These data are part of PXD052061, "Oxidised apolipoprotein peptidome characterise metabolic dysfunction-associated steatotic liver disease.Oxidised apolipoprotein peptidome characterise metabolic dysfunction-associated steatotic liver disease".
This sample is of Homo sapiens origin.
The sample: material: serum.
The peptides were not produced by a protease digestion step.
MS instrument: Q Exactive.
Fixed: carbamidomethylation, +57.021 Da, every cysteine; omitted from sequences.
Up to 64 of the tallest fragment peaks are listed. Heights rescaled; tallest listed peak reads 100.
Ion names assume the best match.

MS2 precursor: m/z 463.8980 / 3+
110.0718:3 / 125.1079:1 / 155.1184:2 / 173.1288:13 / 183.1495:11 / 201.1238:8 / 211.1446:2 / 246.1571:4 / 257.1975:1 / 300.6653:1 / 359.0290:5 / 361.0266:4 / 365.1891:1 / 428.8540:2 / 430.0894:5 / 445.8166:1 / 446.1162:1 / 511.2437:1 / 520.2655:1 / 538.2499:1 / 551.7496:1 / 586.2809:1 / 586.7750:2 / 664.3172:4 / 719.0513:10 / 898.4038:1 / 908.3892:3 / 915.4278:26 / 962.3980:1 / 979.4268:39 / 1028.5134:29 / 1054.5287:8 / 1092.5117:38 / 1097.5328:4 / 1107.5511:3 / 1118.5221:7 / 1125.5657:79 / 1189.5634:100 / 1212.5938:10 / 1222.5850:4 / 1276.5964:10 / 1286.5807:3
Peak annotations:
- y10, 1189.5634
- y10-64, 1125.5657
- y8, 979.4268
- y9, 1092.5117
- y9-64, 1028.5134
- y8-64, 915.4278
- a2, 173.1288
- PL-28 internal, 183.1495
- y11, 1276.5964
- y11-64, 1212.5938
- b2, 201.1238
- y2, 246.1571
- y5, 664.3172
- PL internal, 211.1446
- y10-17(2+), 586.7750
- y9-17(2+), 538.2499
- y10-18(2+), 586.2809
- y8-17, 962.3980
Call: LSPLGEEM[Oxidation]RDRA
Certainty: 99%
Modifications: oxidation on M8
Formula: C56H96N18O21S
Intensity explained: 84%
Protein: Apolipoprotein A-I (APOA1, P02647)
Position in protein: 165-176
Protein's organism: Homo sapiens